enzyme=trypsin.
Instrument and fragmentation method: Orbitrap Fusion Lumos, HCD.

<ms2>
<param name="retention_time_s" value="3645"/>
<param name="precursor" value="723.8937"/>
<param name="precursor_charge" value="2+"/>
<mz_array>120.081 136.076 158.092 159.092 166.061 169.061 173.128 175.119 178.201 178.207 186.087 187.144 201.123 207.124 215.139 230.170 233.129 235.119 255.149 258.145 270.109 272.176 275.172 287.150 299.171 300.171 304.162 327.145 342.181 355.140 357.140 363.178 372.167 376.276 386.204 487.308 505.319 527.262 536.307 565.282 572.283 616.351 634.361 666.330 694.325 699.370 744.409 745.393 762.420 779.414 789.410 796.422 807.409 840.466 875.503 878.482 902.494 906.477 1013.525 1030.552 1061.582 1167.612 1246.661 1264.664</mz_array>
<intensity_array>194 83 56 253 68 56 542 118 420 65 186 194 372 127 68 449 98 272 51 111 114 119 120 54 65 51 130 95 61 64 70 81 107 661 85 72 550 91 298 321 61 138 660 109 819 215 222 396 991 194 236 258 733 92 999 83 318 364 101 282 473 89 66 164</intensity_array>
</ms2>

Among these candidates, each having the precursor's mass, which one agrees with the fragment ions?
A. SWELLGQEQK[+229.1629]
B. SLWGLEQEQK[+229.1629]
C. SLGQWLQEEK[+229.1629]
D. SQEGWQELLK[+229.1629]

Answer: C, SLGQWLQEEK[+229.1629]. Matching b and y ions: 1 for A, 3 for B, 11 for C and 2 for D.

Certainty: almost certain
Annotation: int. GQ-CO 158.09, imm. W 159.09, a2 173.13, int. GQ 186.09, b2 201.12, cleaved tag 230.17, b3 258.15, int. WL-CO 272.18, int. LGQ 299.17, int. WL 300.17, int. GQW 372.17, y1 376.28, b4 386.20, y2-H2O 487.31, y2 505.32, b5 572.28, y3-H2O 616.35, y3 634.36, y4-H2O 744.41, y4-NH3 745.39, y4 762.42, y5 875.50, y6 1061.58, y8 1246.66